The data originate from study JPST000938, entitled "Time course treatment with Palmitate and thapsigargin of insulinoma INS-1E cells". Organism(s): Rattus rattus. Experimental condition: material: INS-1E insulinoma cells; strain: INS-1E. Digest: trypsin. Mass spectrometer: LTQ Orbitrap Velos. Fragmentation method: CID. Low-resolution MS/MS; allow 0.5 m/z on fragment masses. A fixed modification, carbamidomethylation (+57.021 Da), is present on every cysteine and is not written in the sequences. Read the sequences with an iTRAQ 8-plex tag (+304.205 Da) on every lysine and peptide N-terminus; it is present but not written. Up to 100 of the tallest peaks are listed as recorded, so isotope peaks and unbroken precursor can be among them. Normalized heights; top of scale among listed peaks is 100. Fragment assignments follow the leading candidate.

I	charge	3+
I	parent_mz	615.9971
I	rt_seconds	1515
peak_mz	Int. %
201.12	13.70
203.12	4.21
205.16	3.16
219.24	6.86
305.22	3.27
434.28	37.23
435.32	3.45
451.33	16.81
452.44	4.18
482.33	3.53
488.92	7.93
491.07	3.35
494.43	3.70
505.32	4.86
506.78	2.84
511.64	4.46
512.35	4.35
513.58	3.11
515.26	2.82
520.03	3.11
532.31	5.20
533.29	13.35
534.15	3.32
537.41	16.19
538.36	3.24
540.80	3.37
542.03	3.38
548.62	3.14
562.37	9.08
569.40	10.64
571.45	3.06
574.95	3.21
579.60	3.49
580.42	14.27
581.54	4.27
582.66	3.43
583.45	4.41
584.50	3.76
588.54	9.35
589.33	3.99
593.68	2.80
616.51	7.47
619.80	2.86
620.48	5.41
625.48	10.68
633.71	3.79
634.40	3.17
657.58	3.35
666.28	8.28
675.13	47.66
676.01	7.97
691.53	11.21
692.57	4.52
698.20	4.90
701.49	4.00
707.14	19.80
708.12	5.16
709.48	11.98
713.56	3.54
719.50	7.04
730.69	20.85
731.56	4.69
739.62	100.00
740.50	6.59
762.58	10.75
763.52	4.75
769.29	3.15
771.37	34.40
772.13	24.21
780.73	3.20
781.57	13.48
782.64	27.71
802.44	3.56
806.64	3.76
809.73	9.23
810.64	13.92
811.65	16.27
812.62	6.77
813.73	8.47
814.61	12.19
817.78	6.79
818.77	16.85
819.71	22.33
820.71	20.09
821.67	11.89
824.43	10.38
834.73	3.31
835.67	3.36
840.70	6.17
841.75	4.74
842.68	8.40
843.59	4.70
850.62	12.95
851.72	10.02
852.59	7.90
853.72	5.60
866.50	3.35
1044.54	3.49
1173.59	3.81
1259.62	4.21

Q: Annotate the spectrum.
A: b1 = 434.28 | y9^2 = 707.14 | y1 = 451.33 | y2 = 580.42 | b2 = 533.29 | y3 = 709.48 | b7^2 = 569.40 | y4 = 824.43 | y2-H2O = 562.37 | b4 = 719.50 | b3 = 620.48 | a2 = 505.32 | y2 isotope = 581.54 | y1 isotope = 452.44 | b1 isotope = 435.32 | b5 = 866.50 | b2 isotope = 534.15

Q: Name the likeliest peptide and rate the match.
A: EVSVM[Oxidation]RDEEK
P(correct): 99%

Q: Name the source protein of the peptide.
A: Kinesin family member 20B (Kif20b, A0A8I6AFD4, Rattus norvegicus), residues 1259 to 1268; it is shared, with other genes numbering 1.

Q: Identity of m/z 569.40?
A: The peak at m/z 569.40 is assigned to b7^2, which represents the first 7 residues (EVSVMRD), charge 2+.

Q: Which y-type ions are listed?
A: y1, y2, y3, y4 and y9.